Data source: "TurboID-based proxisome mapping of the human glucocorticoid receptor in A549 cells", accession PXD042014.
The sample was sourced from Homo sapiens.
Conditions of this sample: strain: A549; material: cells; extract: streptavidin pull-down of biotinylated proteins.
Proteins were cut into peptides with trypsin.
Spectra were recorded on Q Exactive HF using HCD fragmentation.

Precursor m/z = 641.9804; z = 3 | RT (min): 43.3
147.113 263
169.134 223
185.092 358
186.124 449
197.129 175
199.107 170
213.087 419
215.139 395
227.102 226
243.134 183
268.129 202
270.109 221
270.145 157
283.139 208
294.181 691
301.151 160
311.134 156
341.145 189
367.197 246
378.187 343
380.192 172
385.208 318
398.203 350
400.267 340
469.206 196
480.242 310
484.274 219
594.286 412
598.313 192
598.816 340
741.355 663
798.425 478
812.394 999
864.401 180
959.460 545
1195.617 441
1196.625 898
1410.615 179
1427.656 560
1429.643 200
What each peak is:
147.11 y1 +K
294.18 y2 +F
480.24 y4 +GE
594.29 y5 +N
741.36 y6 +F
812.39 y7 +A
959.46 y8 +F
1427.66 y12
864.40 y15++ +DGK
197.13 b2 +VP
1410.62 y12-NH3
169.13 a2
270.11 internal PDG
301.15 internal DGK
341.15 internal PEN
398.20 internal PDGK
469.21 internal PENQ
Putative peptide: VPDGKPENQFAFNGEFK
How sure: 99%
Modifications: none; Intensity explained: 47%; Backbone bonds with an ion: 9 of 16; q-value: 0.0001; Species: Homo sapiens; Precursor neutral mass: 1922.919 Da; Residues whose order the peaks leave open: V1-P2, D3-K5, P6-Q9, G14-E15